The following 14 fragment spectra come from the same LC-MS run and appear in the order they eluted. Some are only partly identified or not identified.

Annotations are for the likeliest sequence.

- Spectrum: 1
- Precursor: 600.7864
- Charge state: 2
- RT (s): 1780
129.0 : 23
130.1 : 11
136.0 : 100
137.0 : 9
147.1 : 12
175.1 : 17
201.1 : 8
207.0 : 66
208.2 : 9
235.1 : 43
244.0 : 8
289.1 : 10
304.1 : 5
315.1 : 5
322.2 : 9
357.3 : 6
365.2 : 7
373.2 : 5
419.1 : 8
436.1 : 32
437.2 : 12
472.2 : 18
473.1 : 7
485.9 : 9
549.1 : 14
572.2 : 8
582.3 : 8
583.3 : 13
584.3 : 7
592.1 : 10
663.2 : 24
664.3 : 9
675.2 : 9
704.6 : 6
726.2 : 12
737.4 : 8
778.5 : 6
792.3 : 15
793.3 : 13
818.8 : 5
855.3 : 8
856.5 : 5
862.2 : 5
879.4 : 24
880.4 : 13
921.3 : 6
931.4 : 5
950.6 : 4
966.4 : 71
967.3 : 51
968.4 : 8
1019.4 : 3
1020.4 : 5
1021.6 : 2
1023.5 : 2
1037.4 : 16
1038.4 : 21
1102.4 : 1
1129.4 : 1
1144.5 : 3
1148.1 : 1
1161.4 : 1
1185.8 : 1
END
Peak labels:
* 175.1 = y1
* 289.1 = y2
* 436.1 = y3
* 549.1 = y4
* 663.2 = y5
* 792.3 = y6
* 879.4 = y7
* 966.4 = y8
* 1037.4 = y9
* 235.1 = b2
* 322.2 = b3
* 419.1 = y3-NH3
* 1019.4 = y9-H2O
* 1020.4 = y9-NH3
* 304.1 = b3-H2O
* 207.0 = a2
* 437.2 = y3 M+1
* 664.3 = y5 M+1
* 880.4 = y7 M+1
* 967.3 = y8 M+1
* 1021.6 = y9-NH3 M+1
Ranking:
#1 YASSENIFNR 99%
Elemental formula: C52H77N15O18; Neutral mass: 1199.558 Da

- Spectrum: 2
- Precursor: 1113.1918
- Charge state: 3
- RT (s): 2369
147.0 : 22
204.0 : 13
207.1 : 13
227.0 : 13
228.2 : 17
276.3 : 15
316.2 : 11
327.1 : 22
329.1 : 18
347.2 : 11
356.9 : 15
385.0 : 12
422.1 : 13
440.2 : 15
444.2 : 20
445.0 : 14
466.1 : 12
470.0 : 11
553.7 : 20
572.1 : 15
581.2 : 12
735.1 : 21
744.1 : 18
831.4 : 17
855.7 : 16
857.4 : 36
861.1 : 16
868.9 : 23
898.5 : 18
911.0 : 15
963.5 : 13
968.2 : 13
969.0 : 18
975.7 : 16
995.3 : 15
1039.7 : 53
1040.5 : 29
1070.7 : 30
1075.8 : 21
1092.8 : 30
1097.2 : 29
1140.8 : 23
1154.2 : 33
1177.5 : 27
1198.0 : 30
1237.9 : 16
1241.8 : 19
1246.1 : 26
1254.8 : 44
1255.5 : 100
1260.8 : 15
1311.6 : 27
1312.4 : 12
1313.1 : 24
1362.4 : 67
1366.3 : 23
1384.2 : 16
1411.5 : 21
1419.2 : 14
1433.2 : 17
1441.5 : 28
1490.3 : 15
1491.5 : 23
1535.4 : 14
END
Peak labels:
* 147.0 = y1
* 347.2 = y3
* 444.2 = y4
* 572.1 = y5
* 735.1 = y13++
* 1039.7 = y19++
* 1097.2 = y20++
* 1154.2 = y21++
* 1198.0 = y22++
* 1254.8 = y23++
* 1311.6 = y24++
* 1491.5 = y28++
* 1075.8 = y31+++
* 228.2 = b3
* 1260.8 = b13
* 440.2 = b5-H2O
* 329.1 = y3-H2O or a4
Ranking:
#1 IGGETGTTINSNDYGFGGQKRPLDDGDQPEAK 90%
Elemental formula: C140H217N41O54; Neutral mass: 3336.554 Da

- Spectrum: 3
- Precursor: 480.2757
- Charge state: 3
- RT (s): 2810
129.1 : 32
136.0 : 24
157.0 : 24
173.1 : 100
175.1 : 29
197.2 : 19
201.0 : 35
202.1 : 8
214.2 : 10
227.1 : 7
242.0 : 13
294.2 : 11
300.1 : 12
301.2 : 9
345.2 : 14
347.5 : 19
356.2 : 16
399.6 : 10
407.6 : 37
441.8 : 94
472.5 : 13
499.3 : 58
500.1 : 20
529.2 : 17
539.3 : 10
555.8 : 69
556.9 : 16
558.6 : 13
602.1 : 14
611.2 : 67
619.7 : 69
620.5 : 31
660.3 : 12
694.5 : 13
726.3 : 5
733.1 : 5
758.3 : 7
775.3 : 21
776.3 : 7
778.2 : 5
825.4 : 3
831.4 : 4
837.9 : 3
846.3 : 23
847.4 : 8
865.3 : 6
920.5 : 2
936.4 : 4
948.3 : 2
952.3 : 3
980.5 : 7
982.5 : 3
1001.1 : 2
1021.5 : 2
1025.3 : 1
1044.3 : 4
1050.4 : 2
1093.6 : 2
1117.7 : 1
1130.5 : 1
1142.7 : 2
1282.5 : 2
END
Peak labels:
* 175.1 = y1
* 345.2 = y3
* 356.2 = y6++
* 441.8 = y8++
* 499.3 = y9++
* 555.8 = y10++
* 619.7 = y11++
* 201.0 = b2
* 157.0 = y1-H2O
* 980.5 = y9-NH3
* 1093.6 = y10-NH3
* 173.1 = a2
* 529.2 = a5
Ranking:
#1 SLQLDGNPLRGIR 99%
Elemental formula: C61H107N21O19; Source protein: Leucine-rich repeat-containing protein 40 (lrrc40, Q6GPJ5); Species: Xenopus laevis; Neutral mass: 1437.805 Da

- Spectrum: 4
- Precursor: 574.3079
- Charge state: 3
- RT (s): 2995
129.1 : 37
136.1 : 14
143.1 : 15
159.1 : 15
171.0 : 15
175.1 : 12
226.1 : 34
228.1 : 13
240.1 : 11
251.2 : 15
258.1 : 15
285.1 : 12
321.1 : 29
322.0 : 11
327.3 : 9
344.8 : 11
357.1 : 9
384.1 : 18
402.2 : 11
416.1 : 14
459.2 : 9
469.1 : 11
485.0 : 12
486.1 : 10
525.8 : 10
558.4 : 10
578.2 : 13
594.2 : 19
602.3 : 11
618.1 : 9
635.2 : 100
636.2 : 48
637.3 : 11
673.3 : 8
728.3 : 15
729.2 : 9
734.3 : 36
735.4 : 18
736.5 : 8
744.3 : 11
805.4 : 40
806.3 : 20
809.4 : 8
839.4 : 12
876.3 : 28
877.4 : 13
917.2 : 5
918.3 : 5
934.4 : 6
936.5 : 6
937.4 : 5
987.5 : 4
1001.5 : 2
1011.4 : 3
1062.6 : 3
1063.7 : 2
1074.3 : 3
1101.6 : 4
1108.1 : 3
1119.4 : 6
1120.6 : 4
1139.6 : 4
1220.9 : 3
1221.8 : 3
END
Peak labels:
* 321.1 = y3
* 578.2 = y6
* 635.2 = y7
* 734.3 = y8
* 805.4 = y9
* 876.3 = y10
* 1062.6 = y12
* 1119.4 = y13
* 402.2 = b5
* 251.2 = b6++
* 602.3 = b7
* 459.2 = b11++
* 987.5 = b12
* 744.3 = b18++
* 129.1 = y1-H2O
* 618.1 = y7-NH3
* 1101.6 = y13-H2O
* 226.1 = b3-H2O
* 384.1 = b5-H2O
* 728.3 = b9-H2O
* 636.2 = y7 M+1
* 729.2 = b9-H2O M+1
* 735.4 = y8 M+1
* 806.3 = y9 M+1
* 877.4 = y10 M+1
* 1063.7 = y12 M+1
* 1120.6 = y13 M+1
Ranking:
#1 GSVSAVTGSVAAVGSAVSSK 99%
Elemental formula: C71H125N21O28; Source protein: Transmembrane protein 263-A (tmem263-a, Q640X6); Species: Xenopus laevis; Neutral mass: 1719.902 Da

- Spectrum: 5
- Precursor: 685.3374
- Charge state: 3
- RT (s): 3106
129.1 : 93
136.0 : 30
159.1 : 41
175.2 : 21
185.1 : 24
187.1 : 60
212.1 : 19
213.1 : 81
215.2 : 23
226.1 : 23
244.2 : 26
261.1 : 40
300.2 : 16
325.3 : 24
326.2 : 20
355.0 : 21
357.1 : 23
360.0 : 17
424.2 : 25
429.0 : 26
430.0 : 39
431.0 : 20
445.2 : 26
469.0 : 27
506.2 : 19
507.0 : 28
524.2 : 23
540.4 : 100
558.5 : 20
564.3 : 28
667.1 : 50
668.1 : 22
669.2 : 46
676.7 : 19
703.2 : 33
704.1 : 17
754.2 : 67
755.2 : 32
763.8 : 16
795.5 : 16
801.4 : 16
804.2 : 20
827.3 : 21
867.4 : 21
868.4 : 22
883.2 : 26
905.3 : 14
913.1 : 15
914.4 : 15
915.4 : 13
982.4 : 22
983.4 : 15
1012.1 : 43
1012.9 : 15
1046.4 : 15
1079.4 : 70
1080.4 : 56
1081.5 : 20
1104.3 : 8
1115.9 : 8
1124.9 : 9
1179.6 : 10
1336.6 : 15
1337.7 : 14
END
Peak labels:
* 261.1 = y2
* 424.2 = y3
* 667.1 = y6
* 754.2 = y7
* 867.4 = y8
* 982.4 = y9
* 1079.4 = y10
* 540.4 = y10++
* 1336.6 = y13
* 669.2 = y13++
* 244.2 = b3
* 430.0 = b5
* 506.2 = y4-NH3
* 226.1 = b3-H2O
* 129.1 = a2 or y1-H2O
* 136.0 = immonium Y
* 668.1 = y6 M+1
* 755.2 = y7 M+1
* 983.4 = y9 M+1
* 1080.4 = y10 M+1
* 1337.7 = y13 M+1
Ranking:
#1 GVSVSSSNTGVPDISGSVYNK 99%
Elemental formula: C86H140N24O34; Source protein: UBA domain-containing protein (XELAEV_18000138mg, A0A974BQT3); Species: Xenopus laevis; Neutral mass: 2052.990 Da

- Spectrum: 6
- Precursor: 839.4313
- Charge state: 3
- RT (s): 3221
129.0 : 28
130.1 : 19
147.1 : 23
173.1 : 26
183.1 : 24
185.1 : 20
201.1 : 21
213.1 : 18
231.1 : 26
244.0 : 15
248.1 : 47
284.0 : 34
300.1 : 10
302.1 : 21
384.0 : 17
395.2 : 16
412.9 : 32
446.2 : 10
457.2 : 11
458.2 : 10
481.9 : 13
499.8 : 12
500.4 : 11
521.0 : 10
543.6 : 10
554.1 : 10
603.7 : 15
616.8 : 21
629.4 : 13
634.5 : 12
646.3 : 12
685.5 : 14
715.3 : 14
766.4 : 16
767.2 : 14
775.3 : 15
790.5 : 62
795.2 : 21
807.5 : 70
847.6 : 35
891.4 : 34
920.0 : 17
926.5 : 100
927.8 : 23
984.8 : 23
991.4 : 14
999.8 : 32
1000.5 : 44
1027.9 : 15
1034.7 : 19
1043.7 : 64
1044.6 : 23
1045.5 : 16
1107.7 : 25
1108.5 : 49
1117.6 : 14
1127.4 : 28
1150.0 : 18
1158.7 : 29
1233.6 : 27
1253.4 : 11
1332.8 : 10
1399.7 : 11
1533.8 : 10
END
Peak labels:
* 147.1 = y1
* 248.1 = y2
* 646.3 = y6
* 616.8 = y11++
* 685.5 = y12++
* 790.5 = y14++
* 847.6 = y15++
* 926.5 = y17++
* 1000.5 = y18++
* 1043.7 = y19++
* 1108.5 = y20++
* 1158.7 = y21++
* 201.1 = b2
* 302.1 = b3
* 129.0 = y1-H2O
* 231.1 = y2-NH3
* 629.4 = y6-NH3
* 183.1 = b2-H2O
* 284.0 = b3-H2O
* 715.3 = b13-H2O++
* 173.1 = a2
* 457.2 = y9++ or y12+++
* 891.4 = y16++ or b16-H2O++
* 1034.7 = y19-H2O++ or b10
Ranking:
#1 EATESFASNPIHYRPVAVALDTK 99%
Elemental formula: C112H174N30O36; Neutral mass: 2515.272 Da

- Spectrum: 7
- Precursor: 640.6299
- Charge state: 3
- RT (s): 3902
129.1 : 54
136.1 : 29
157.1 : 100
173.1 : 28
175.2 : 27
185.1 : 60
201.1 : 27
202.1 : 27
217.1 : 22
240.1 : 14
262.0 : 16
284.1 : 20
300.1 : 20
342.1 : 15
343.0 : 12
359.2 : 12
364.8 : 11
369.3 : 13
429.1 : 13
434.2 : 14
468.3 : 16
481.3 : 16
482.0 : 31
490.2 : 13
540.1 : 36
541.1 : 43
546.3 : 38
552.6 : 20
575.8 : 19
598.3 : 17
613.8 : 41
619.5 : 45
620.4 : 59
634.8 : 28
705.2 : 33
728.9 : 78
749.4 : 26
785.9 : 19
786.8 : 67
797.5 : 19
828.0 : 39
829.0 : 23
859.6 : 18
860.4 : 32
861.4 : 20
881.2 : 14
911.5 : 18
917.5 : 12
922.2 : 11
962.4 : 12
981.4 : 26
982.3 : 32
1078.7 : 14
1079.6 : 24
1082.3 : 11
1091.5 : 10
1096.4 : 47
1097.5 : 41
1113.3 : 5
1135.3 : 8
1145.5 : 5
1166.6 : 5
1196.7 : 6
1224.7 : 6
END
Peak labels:
* 175.2 = y1
* 962.4 = y8
* 482.0 = y8++
* 1091.5 = y9
* 546.3 = y9++
* 728.9 = y12++
* 786.8 = y13++
* 202.1 = b2
* 157.1 = y1-H2O
* 598.3 = y5-NH3
* 185.1 = b2-NH3
* 364.8 = y9+++ or y6++
* 634.8 = prec-H2O+++
* 136.1 = immonium Y
Ranking:
#1 SNM[Oxidation]DSMFEAYIGNLRR 75%
#2 SNMDSM[Oxidation]FEAYIGNLRR 10%
The site of the modification is ambiguous.
Source protein: Keratin, type II cytoskeletal 8 (krt8.L, A0A974DRN8); Species: Xenopus laevis; Neutral mass: 1918.868 Da

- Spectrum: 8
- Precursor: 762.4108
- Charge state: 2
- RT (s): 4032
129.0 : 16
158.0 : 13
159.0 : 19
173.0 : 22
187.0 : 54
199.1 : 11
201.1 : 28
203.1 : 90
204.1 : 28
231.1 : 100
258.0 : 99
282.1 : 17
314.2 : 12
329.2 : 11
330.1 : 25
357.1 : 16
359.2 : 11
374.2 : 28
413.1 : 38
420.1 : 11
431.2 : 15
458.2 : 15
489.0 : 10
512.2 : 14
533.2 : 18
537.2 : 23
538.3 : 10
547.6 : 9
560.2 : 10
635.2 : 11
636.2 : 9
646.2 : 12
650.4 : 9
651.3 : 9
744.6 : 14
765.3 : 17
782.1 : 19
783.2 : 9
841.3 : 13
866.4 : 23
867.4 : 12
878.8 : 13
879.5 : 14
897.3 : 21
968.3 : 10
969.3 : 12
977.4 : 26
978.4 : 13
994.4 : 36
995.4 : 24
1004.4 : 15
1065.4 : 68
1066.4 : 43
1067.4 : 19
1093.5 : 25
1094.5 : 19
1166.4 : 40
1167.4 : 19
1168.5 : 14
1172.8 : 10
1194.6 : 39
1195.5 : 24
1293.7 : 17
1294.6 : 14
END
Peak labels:
* 374.2 = y4
* 537.2 = y5
* 650.4 = y6
* 765.3 = y7
* 866.4 = y8
* 994.4 = y9
* 1093.5 = y10
* 1194.6 = y11
* 1293.7 = y12
* 231.1 = b2
* 330.1 = b3
* 431.2 = b4
* 129.0 = y1-H2O
* 187.0 = y2-NH3
* 413.1 = b4-H2O
* 512.2 = b5-H2O
* 203.1 = a2
* 538.3 = y5 M+1
* 867.4 = y8 M+1
* 995.4 = y9 M+1
* 1094.5 = y10 M+1
* 1195.5 = y11 M+1
* 1294.6 = y12 M+1
Ranking:
#1 MVVTVQTDLYGIGK 99%
Elemental formula: C68H114N16O21S; Neutral mass: 1522.807 Da

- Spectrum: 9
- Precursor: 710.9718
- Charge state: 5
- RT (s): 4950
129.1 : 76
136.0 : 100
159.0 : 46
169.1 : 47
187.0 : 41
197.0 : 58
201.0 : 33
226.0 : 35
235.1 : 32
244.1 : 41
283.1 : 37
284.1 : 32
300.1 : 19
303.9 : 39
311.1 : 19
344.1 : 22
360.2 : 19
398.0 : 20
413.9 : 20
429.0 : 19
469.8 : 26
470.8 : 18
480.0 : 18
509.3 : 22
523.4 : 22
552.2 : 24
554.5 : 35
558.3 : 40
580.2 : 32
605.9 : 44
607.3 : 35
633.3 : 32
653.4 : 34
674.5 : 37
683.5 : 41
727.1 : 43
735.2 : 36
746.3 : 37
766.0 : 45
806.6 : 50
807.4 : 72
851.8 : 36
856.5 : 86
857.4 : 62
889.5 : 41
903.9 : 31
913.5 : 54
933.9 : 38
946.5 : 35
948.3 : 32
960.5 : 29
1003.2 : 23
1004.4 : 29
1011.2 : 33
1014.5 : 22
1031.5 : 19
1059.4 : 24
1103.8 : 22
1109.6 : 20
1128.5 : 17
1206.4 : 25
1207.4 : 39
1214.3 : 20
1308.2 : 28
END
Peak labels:
* 558.3 = y5
* 469.8 = y8++
* 913.5 = y16++
* 1011.2 = y18++
* 674.5 = y18+++
* 311.1 = b2
* 633.3 = b5
* 746.3 = b6
* 552.2 = b9++
* 580.2 = b10++
* 766.0 = b14++
* 129.1 = y1-H2O
* 283.1 = a2
* 856.5 = y15++ or b7-H2O
* 136.0 = immonium Y
Ranking:
#1 FYNAHIQEVGAENGPVIVFVEELGDKHAVQLK 90%
Elemental formula: C162H248N42O48; Neutral mass: 3549.823 Da

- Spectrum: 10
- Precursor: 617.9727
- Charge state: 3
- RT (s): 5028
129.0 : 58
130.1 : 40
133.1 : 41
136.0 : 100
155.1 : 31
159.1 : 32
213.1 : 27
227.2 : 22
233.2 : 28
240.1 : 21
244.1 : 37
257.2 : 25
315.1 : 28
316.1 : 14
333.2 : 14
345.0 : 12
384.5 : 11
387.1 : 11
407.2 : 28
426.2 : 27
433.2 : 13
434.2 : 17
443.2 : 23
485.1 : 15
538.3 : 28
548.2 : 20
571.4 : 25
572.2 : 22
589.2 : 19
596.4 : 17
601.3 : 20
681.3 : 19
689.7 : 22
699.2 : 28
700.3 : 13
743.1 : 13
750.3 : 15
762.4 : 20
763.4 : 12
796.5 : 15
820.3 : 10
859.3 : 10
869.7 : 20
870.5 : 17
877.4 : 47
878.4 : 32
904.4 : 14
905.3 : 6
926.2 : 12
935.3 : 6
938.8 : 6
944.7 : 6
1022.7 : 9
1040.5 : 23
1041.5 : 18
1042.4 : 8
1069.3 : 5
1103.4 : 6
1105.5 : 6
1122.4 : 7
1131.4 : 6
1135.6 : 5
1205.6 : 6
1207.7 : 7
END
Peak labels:
* 333.2 = y2
* 434.2 = y3
* 548.2 = y4
* 762.4 = y6
* 877.4 = y7
* 1040.5 = y8
* 257.2 = b2
* 443.2 = b3
* 571.4 = b4
* 699.2 = b5
* 596.4 = b9++
* 315.1 = y2-H2O
* 1135.6 = y9-H2O
* 240.1 = b2-NH3
* 426.2 = b3-NH3
* 681.3 = b5-H2O
* 129.0 = b2++ or y1-H2O
* 136.0 = immonium Y
* 159.1 = immonium W
* 700.3 = b5 M+1
* 763.4 = y6 M+1
* 878.4 = y7 M+1
* 1041.5 = y8 M+1
Ranking:
#1 QQWQQLYDTLNTWK 99%
Elemental formula: C85H122N22O25; Source protein: Eukaryotic translation initiation factor 3 subunit M (eif3m.L, A0A1L8GJ07); Species: Xenopus laevis; Neutral mass: 1850.896 Da

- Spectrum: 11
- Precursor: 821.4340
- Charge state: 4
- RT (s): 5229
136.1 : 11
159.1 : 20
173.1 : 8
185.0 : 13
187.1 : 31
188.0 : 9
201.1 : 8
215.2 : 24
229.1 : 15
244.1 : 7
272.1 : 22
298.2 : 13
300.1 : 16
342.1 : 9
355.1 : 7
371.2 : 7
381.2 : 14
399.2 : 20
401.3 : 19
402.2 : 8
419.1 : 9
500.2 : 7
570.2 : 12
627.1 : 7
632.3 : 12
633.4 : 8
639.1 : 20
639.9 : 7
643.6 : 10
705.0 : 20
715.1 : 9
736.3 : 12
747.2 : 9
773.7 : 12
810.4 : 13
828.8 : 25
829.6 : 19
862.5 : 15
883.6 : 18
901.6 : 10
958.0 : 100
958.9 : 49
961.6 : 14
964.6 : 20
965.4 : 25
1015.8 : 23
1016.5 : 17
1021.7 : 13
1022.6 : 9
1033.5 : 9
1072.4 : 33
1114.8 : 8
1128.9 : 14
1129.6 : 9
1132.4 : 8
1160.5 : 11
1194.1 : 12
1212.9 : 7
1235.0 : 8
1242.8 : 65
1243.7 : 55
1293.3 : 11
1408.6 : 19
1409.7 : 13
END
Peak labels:
* 632.3 = y6
* 747.2 = y7
* 1408.6 = y13
* 705.0 = y13++
* 958.0 = y18++
* 639.1 = y18+++
* 1015.8 = y19++
* 1072.4 = y20++
* 715.1 = y20+++
* 1128.9 = y21++
* 1194.1 = y22++
* 1242.8 = y23++
* 828.8 = y23+++
* 1293.3 = y24++
* 862.5 = y24+++
* 961.6 = y27+++
* 187.1 = b2
* 300.1 = b3
* 401.3 = b4
* 159.1 = a2
* 272.1 = a3
* 1409.7 = y13 M+1
Ranking:
#1 SVITPSLTPMLLDPNSAHPNLHLSDGLTSVR 90%
Elemental formula: C143H236N40O46S; Neutral mass: 3281.707 Da

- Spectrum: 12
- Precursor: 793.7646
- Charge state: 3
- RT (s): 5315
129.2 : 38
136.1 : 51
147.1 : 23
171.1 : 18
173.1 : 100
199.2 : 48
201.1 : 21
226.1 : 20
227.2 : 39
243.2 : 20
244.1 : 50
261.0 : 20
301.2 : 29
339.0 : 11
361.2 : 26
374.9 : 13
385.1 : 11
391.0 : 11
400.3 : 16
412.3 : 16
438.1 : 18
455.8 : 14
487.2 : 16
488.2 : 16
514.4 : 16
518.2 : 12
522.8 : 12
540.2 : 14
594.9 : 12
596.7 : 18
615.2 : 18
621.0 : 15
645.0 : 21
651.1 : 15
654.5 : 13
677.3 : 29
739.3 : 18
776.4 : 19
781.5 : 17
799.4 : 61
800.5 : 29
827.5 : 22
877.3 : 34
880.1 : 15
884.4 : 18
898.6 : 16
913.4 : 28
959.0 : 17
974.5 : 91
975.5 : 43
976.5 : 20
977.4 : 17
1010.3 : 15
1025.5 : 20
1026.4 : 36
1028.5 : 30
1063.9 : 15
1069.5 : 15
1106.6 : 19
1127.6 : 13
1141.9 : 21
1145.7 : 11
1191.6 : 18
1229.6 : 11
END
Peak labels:
* 147.1 = y1
* 261.0 = y2
* 518.2 = y5
* 898.6 = y9
* 1127.6 = y12
* 677.3 = y14++
* 227.2 = b2
* 913.4 = b8
* 1026.4 = b9
* 129.2 = y1-H2O
* 243.2 = y2-H2O
* 244.1 = y2-NH3
* 1106.6 = b10-NH3
* 199.2 = a2
* 400.3 = y8++ or b7++
* 799.4 = y8 or b7
Ranking:
#1 LLLNEDTNLPEGATVPALGLSNK 90%
Elemental formula: C104H175N27O36; Source protein: Elongator complex protein 2 (XELAEV_18033349mg, A0A974HDX1); Species: Xenopus laevis; Neutral mass: 2378.272 Da

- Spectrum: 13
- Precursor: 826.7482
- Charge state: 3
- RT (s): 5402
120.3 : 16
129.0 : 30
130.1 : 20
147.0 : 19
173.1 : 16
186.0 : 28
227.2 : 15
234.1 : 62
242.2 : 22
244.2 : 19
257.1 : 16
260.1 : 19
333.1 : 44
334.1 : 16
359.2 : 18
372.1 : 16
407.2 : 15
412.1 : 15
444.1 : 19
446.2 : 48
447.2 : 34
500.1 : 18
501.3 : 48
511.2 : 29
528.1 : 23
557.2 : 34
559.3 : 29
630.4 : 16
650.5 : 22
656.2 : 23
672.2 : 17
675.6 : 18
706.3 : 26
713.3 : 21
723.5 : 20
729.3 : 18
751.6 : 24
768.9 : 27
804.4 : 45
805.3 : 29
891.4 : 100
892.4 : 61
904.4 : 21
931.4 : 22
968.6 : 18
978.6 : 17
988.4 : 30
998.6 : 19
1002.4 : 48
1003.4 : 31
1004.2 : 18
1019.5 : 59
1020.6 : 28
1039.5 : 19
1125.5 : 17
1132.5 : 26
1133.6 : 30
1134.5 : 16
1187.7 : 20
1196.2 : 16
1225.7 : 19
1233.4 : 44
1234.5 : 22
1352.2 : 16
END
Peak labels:
* 147.0 = y1
* 234.1 = y2
* 333.1 = y3
* 446.2 = y4
* 559.3 = y5
* 804.4 = y8
* 891.4 = y9
* 1019.5 = y10
* 1132.5 = y11
* 186.0 = b2
* 257.1 = b3
* 372.1 = b4
* 528.1 = b6
* 656.2 = b7
* 713.3 = b8
* 1233.4 = b13
* 129.0 = y1-H2O
* 729.3 = y7-H2O
* 1002.4 = y10-NH3
* 412.1 = b5-NH3
* 511.2 = b6-NH3
* 805.3 = y8 M+1
* 892.4 = y9 M+1
* 1003.4 = y10-NH3 M+1
* 1020.6 = y10 M+1
* 1234.5 = b13 M+1
Ranking:
#1 ANADGVQGNFSGDLLQSGGMLIVSK 99%
Elemental formula: C105H172N30O37S; Source protein: Prostamide/prostaglandin F synthase (prxl2b, Q6AZG8); Species: Xenopus laevis; Neutral mass: 2477.223 Da

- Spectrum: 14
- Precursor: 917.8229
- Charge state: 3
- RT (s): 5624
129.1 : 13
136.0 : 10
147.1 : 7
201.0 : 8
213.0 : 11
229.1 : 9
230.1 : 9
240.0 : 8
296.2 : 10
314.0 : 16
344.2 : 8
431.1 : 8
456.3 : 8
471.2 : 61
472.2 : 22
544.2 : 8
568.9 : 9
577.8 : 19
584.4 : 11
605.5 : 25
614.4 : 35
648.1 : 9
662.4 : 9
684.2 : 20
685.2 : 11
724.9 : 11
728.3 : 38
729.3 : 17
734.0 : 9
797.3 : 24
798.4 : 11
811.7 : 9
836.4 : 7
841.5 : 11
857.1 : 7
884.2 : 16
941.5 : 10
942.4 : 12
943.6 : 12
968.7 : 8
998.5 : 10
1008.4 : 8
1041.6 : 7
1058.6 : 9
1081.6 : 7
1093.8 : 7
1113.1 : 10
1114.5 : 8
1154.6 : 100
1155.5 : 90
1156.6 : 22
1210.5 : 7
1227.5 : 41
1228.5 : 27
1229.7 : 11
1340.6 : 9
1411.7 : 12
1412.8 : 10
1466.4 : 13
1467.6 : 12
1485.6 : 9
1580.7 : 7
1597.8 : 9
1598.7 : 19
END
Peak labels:
* 147.1 = y1
* 471.2 = y4
* 584.4 = y5
* 728.3 = y7
* 841.5 = y8
* 942.4 = y9
* 1154.6 = y11
* 577.8 = y11++
* 1411.7 = y14
* 456.3 = b4
* 684.2 = b6
* 797.3 = b7
* 884.2 = b8
* 998.5 = b9
* 1227.5 = b11
* 614.4 = b11++
* 1340.6 = b12
* 1597.8 = b15
* 1210.5 = b11-NH3
* 1580.7 = b15-NH3
* 472.2 = y4 M+1
* 685.2 = b6 M+1
* 729.3 = y7 M+1
* 798.4 = b7 M+1
* 1155.5 = y11 M+1
* 1228.5 = b11 M+1
* 1412.8 = y14 M+1
Ranking:
#1 GLERLDLSNNDIGSLPDTLGSLPNLK 99%
Elemental formula: C118H199N33O42; Source protein: Leucine-rich repeat-containing protein 40 (lrrc40, Q6GPJ5); Species: Xenopus laevis; Neutral mass: 2750.447 Da

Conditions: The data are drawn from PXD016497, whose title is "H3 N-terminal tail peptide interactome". Species of origin: Xenopus laevis. Sample details: material: egg extract; extract: biotinylated H3.3 N-terminal tail peptide pull-down, streptavidin beads. The peptides result from digestion with trypsin. Spectra were acquired by HCD fragmentation; the instrument was Orbitrap Fusion. MS2 resolution: low (0.5 m/z tolerance).